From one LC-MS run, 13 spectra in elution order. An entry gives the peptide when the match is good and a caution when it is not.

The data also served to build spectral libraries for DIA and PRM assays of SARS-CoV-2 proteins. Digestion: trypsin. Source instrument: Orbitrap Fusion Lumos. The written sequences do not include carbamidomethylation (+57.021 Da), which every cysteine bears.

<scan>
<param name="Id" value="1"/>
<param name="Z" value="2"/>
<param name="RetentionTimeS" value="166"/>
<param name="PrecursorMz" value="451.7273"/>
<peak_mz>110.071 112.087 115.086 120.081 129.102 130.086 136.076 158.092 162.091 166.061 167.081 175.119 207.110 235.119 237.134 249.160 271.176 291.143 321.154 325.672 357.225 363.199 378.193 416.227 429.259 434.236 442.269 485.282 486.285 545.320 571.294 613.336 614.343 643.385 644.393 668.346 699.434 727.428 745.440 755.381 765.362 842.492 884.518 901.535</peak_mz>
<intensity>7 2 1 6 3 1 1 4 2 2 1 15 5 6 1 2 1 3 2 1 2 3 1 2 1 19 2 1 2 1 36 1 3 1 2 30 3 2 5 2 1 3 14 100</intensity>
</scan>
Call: FSPHASTR
Certainty: probable, 95%
Mods: none | Theoretical neutral mass: 901.4406 Da | Matched intensity: 45% | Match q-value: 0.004 | Precursor neutral mass: 901.440 Da
Labelled peaks:
  571.294 y5
  668.346 y6
  434.236 y4
  175.119 y1
  110.071 imm H
  235.119 internal PH
  120.081 imm F
  207.110 a2
  158.092 y1-NH3
  363.199 y3
  755.381 y7
  112.087 imm R-NH3
  416.227 y4-H2O
  378.193 y7++
  325.672 y6-H2O++

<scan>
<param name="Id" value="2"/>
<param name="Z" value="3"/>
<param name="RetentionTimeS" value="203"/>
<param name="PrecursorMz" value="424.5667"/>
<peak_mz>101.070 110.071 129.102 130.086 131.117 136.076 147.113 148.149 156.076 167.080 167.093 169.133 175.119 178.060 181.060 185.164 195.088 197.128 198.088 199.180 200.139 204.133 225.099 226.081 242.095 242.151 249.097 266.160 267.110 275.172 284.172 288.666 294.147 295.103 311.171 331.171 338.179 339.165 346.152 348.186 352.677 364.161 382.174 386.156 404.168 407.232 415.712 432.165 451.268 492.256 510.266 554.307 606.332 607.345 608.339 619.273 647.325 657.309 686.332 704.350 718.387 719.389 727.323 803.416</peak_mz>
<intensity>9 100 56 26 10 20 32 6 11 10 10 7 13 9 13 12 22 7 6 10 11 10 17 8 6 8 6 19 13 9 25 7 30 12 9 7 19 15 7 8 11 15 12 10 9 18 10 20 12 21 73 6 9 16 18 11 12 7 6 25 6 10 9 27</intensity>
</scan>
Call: no reliable match
Precursor neutral mass: 1270.678 Da

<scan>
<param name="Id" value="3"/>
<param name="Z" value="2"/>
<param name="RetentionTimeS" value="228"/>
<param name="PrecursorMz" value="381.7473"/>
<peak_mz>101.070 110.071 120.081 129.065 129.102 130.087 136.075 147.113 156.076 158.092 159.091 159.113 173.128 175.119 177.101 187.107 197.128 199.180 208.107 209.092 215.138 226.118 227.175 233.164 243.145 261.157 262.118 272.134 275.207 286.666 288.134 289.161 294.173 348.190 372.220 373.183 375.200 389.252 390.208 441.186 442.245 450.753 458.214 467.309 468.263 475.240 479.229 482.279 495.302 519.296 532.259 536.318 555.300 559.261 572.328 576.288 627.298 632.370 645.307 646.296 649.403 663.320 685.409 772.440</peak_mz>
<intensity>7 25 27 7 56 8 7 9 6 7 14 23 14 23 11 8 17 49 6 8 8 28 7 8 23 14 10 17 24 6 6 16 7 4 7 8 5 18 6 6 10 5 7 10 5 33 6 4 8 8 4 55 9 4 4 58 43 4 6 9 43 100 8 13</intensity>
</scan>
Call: LFIGGKK
Certainty: favoured, 70%
Precursor neutral mass: 761.480 Da
Labelled peaks:
  129.102 y1-H2O
  649.403 y6
  120.081 imm F
  275.207 y2
  243.145 b2-H2O
  389.252 y4
  261.157 b2
  147.113 y1
  130.087 y1-NH3
  233.164 a2
  372.220 y4-NH3
  632.370 y6-NH3

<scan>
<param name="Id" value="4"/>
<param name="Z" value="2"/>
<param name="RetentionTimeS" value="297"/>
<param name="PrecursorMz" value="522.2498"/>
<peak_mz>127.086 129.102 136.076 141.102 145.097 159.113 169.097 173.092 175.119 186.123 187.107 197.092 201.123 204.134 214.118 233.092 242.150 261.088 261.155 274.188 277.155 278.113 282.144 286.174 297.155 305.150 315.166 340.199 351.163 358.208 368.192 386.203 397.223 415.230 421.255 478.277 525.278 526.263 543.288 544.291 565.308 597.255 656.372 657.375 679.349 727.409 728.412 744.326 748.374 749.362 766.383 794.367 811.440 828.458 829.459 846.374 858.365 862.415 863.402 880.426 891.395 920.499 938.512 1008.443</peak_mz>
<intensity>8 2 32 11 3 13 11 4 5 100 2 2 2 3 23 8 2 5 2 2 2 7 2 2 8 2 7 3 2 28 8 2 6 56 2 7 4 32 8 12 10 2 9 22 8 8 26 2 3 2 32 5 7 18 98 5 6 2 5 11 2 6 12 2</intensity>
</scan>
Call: YNSNSGFVR
Certainty: secure, 99%
Mods: none | Theoretical neutral mass: 1042.4832 Da | Matched intensity: 18% | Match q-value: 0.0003 | Precursor neutral mass: 1042.485 Da
Labelled peaks:
  136.076 imm Y
  766.383 y7
  880.426 y8
  565.308 y5
  679.349 y6
  278.113 b2
  478.277 y4
  261.088 b2-NH3
  863.402 y8-NH3
  175.119 y1
  748.374 y7-H2O
  862.415 y8-H2O
  749.362 y7-NH3
  274.188 y2
  421.255 y3

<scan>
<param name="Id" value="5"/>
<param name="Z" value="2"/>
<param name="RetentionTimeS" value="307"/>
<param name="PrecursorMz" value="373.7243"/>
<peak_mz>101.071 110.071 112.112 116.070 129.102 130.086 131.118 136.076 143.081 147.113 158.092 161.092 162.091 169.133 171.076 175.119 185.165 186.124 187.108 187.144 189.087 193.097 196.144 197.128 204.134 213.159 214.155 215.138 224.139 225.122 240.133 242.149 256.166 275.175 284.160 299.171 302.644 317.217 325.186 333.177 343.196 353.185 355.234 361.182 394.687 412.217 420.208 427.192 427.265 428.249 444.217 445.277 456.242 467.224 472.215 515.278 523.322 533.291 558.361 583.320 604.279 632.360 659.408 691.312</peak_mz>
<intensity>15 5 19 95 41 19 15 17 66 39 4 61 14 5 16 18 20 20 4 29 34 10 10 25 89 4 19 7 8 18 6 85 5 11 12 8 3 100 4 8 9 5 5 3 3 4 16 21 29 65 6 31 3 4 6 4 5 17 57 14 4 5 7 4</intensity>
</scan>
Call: STLQIGK
Certainty: secure, 99%
Mods: none | Theoretical neutral mass: 745.4334 Da | Matched intensity: 63% | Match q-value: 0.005 | Precursor neutral mass: 745.434 Da
Labelled peaks:
  317.217 y3
  204.134 y2
  242.149 internal LQ
  428.249 y4-NH3
  161.092 a2
  558.361 y5
  129.102 y1-H2O
  147.113 y1
  189.087 b2
  445.277 y4
  187.144 internal TL-CO
  427.265 y4-H2O
  197.128 internal TL-H2O
  186.124 y2-H2O
  130.086 y1-NH3
  214.155 internal LQ-CO
  171.076 b2-H2O
  101.071 imm Q
  284.160 b3-H2O
  343.196 internal TLQ
  299.171 internal QIG
  215.138 internal TL
  659.408 y6
  355.234 internal LQI
  187.108 y2-NH3
  412.217 b4-H2O
  325.186 internal TLQ-H2O

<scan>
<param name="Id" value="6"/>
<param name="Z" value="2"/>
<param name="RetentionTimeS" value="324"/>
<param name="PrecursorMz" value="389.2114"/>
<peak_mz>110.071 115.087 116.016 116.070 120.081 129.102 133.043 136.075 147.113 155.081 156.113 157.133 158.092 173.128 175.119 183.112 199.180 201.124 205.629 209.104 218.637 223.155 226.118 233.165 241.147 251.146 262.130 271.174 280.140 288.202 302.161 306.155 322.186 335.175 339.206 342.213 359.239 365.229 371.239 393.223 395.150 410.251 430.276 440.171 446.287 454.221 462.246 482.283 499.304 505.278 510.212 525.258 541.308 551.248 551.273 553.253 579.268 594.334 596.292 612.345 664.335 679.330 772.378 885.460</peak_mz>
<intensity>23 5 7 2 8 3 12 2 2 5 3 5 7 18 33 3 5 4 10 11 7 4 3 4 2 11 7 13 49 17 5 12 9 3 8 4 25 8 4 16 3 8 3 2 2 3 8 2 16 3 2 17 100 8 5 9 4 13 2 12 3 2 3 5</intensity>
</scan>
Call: not identified
Precursor neutral mass: 776.408 Da

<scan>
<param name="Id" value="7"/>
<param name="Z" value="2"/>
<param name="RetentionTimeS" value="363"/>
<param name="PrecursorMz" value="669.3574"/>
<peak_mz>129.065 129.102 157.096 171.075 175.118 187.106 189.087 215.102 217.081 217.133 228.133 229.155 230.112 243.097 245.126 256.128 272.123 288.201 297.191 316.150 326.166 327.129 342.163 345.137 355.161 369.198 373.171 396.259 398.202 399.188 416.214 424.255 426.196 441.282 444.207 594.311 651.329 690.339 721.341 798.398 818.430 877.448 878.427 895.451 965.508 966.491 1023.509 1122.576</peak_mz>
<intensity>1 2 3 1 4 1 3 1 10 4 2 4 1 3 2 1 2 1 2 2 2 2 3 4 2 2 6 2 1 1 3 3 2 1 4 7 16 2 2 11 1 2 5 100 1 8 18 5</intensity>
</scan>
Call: not identified
Precursor neutral mass: 1336.700 Da
Seems to contain ions of: TDVGAPFGPQGHR (2+, m/z 669.83): y1 175.118, b2 217.081, b3 316.150, y3 369.198, b4 373.171, b5 444.207, y5 594.311, y6 651.329, y7 798.398, y8 895.451, y9 966.491, y10 1023.509, y11 1122.576

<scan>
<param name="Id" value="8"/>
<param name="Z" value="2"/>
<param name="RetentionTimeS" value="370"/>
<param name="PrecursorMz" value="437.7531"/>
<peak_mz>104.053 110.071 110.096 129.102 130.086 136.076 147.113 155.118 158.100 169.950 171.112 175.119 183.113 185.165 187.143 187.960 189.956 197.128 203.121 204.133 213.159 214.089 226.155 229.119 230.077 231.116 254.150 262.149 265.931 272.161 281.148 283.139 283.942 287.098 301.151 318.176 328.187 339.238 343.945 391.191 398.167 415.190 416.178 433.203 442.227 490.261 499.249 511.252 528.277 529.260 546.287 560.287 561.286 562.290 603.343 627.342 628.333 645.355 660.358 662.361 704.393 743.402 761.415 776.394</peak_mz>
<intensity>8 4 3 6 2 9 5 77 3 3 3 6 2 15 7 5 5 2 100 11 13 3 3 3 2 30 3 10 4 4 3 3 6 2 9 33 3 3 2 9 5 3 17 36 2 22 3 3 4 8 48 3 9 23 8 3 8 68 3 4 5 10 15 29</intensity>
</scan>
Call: LGTLVESR
Certainty: probable, 90%
Mods: none | Theoretical neutral mass: 873.4920 Da | Matched intensity: 12% | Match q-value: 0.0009 | Precursor neutral mass: 873.492 Da
Labelled peaks:
  490.261 y4
  761.415 y7
  743.402 y7-H2O
  262.149 y2
  391.191 y3
  603.343 y5
  175.119 y1
  704.393 y6
  272.161 b3
  254.150 b3-H2O
  171.112 b2

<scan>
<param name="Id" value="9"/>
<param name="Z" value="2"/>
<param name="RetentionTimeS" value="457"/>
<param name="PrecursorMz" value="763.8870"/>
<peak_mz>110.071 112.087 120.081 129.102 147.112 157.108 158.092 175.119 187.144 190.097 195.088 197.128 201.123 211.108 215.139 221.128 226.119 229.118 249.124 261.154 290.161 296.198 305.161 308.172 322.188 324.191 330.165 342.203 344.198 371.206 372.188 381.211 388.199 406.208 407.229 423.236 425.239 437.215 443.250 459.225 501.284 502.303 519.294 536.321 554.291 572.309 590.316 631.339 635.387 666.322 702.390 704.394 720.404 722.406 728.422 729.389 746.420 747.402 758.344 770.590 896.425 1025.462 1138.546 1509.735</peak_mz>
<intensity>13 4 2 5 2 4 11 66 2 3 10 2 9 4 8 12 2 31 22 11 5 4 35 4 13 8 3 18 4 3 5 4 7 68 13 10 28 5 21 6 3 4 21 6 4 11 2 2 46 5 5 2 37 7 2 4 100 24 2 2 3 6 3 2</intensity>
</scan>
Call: HGLETQVMELQNK
Certainty: probable, 90%
Mods: none | Theoretical neutral mass: 1525.7559 Da | Matched intensity: 11% | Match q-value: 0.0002 | Precursor neutral mass: 1525.759 Da
Labelled peaks:
  110.071 imm H
  261.154 y2
  195.088 b2
  1025.462 b9
  666.322 b6
  372.188 y3-NH3
  437.215 b4
  290.161 b3-H2O
  129.102 y1-H2O
  502.303 y4
  308.172 b3
  896.425 b8
  1138.546 b10
  371.206 y3-H2O
  147.112 y1
  631.339 y5

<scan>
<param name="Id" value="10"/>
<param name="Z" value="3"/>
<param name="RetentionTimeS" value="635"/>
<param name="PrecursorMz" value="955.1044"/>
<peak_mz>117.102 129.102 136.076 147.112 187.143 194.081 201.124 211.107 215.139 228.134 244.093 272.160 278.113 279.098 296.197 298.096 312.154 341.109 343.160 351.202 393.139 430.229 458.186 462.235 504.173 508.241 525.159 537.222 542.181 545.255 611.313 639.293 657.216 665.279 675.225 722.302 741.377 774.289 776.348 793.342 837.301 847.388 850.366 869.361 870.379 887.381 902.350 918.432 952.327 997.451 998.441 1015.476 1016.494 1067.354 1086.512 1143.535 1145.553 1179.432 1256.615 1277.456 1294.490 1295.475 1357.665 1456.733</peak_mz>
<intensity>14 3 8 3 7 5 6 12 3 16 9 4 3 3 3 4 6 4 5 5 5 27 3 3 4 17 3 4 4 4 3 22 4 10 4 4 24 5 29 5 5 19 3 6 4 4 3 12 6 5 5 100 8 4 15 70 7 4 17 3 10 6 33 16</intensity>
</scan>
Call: VQDDGGSDQNYDIVTIGAPAAHCQGFK
Certainty: secure, 99%
Mods: only the fixed ones | Theoretical neutral mass: 2862.2879 Da | Matched intensity: 73% | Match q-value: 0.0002 | Precursor neutral mass: 2862.291 Da
Labelled peaks:
  1015.476 y9
  1143.535 y11
  1357.665 y13
  776.348 y6
  639.293 y5
  847.388 y7
  508.241 y9++
  1256.615 y12
  228.134 b2
  1456.733 y14
  1086.512 y10
  211.107 b2-NH3
  918.432 y8
  1294.490 b12
  665.279 internal PAAHCQ
  244.093 internal QD
  136.076 imm Y
  187.143 internal TI-CO
  201.124 internal VT
  351.202 y3
  393.139 internal NYD
  998.441 y9-NH3
  343.160 b3
  774.289 b8
  272.160 internal TIG
  298.096 internal HC
  537.222 internal PAAHC
  1277.456 b12-NH3
  902.350 b9
  147.112 y1
  279.098 internal YD
  458.186 b4
  278.113 internal NY
  215.139 internal TI
  129.102 y1-H2O
  462.235 y4-NH3

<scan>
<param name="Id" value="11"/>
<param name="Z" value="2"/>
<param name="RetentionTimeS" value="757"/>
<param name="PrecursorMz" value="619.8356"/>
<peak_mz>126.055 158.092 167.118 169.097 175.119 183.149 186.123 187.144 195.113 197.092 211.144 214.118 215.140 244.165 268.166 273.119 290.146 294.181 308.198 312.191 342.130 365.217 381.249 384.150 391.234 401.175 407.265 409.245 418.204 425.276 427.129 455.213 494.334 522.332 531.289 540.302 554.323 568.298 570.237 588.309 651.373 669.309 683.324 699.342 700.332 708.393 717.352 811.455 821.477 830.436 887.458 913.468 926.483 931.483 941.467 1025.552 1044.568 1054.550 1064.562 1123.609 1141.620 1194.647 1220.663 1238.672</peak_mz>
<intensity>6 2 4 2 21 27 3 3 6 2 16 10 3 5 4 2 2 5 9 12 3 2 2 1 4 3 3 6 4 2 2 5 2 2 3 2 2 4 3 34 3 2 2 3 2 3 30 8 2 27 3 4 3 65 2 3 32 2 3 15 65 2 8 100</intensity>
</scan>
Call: no confident match
Precursor neutral mass: 1237.657 Da

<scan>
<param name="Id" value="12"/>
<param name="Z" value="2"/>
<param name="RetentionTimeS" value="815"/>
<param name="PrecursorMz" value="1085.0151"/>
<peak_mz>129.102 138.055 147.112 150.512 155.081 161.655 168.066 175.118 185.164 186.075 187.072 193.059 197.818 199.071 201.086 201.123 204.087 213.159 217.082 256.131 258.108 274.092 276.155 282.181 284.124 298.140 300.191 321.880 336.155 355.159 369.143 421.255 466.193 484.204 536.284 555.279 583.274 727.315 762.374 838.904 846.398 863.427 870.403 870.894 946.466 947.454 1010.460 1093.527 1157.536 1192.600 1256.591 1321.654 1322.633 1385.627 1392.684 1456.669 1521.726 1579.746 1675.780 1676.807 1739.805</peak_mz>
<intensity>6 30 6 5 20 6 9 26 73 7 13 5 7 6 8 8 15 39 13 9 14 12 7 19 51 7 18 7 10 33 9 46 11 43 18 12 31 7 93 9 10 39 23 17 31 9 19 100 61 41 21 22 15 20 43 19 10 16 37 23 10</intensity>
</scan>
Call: unknown
Precursor neutral mass: 2168.016 Da
Seems to contain ions of: VISEPGEAEVFM[Oxidation]TPEDFVR (2+, m/z 1084.51): y1 175.118, b2 213.159, b3 300.191, y3 421.255, y4 536.284, y6 762.374, y7 863.427, y8 1010.460, y9 1157.536, y10 1256.591, y12 1456.669, y15 1739.805

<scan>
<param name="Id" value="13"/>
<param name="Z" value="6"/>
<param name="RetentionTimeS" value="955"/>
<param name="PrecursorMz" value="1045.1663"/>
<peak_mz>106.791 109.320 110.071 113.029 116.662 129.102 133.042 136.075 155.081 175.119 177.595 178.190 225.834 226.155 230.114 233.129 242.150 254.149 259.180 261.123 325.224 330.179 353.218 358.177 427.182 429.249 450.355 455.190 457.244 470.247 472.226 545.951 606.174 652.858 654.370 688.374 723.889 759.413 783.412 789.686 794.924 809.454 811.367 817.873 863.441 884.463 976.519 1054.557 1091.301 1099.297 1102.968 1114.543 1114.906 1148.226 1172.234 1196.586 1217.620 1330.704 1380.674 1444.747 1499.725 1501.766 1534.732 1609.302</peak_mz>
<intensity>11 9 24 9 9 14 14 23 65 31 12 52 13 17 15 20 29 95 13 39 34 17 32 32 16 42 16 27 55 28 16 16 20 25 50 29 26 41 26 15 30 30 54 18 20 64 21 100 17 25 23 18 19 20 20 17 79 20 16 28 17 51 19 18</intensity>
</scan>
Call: no peptide assigned
Precursor neutral mass: 6264.954 Da